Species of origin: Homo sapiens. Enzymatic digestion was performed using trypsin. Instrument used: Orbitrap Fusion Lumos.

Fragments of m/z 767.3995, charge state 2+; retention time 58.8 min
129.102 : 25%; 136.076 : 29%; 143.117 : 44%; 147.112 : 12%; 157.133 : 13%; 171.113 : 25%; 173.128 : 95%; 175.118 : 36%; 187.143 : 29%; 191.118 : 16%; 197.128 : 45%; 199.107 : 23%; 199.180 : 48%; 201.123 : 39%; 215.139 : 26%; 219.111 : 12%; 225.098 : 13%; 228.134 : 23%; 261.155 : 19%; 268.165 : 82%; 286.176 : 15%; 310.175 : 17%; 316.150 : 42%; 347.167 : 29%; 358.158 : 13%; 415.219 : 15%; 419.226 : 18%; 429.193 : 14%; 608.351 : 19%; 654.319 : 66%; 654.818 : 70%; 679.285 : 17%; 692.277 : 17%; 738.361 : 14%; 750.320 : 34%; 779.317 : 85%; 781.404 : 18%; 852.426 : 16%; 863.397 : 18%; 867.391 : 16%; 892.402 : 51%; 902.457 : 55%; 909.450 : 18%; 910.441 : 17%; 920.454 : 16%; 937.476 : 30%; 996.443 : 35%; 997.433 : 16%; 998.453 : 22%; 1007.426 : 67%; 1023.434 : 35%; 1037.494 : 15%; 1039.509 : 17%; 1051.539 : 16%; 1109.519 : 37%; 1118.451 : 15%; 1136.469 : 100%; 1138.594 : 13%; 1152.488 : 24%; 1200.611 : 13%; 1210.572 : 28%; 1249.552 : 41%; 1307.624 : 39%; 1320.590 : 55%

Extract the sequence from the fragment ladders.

Precursor neutral mass is 1532.784 Da (m/z 767.3995, charge state 2+).

y ladder, read from the C-terminal end, beginning with water plus a proton (19.018):
y1 147.112: +128.094 = K
y2 310.175: +163.063 = Y
y(n) 738.361: +428.186 = an unread stretch
y(n) 867.391: +129.030 = E
y(n) 996.443: +129.052 = E
y(n) 1109.519: +113.076 = L/I
y(n) 1210.572: +101.053 = T
y(n) 1307.624: +97.052 = P
Remaining mass between the last y ion and MH+: 226.17 = tentatively L/I + L/I

Combined: [226.17]PTLEE[428.186]YK. These steps give only the mass of each gap. L is written for L/I.

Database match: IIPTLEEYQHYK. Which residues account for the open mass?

226.17 Da is II, whose residues add up to 226.168.
428.186 Da is YQH, whose residues add up to 428.181.
The peptide's calculated mass is 1532.787 Da.

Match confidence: 99%
Assigned peaks:
y1: 147.112
y2: 310.175
y5: 738.361
y6: 867.391
y7: 996.443
y8: 1109.519
y9: 1210.572
y10: 1307.624
y10++: 654.319
y1-H2O: 129.102
a2: 199.180
imm. Y: 136.076
y10++ M+1: 654.818
Looks chimeric with: ITALEDISTEDGDR, charge 2, m/z 767.86; its peaks: y1 175.118, b2 215.139, b3 286.176, y3 347.167, y7 779.317, y8 892.402, y9 1007.426, y10 1136.469, y11 1249.552, y12 1320.590